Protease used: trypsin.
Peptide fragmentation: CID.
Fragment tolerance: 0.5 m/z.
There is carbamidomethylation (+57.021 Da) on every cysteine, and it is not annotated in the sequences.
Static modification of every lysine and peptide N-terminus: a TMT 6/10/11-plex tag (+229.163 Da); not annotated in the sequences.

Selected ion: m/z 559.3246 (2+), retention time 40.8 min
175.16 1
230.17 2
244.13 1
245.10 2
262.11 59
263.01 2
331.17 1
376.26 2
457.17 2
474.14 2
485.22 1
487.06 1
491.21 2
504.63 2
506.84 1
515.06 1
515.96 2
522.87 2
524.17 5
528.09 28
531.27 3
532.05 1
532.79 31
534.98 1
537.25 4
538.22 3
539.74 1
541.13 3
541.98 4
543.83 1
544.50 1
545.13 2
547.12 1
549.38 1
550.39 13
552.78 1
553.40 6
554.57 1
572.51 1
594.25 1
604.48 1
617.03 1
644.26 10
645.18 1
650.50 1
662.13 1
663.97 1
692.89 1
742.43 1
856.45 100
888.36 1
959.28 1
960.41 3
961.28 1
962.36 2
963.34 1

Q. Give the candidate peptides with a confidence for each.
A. TSLIPDSR
Match probability: 95%

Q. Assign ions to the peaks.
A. y2-NH3 = 245.10, y2 = 262.11, y4 = 474.14, b3 = 531.27, p-H2O(2+) = 550.39, b4 = 644.26, b4+i = 645.18, b6 = 856.45

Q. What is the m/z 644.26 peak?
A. You are looking at b4 at m/z 644.26, which corresponds to the first 4 residues (TSLI), charge 1+.

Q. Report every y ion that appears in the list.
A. y2 and y4.

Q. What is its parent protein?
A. Arf-GAP domain and FG repeat-containing protein 2 (Agfg2, Q80WC7), residues 119 to 126.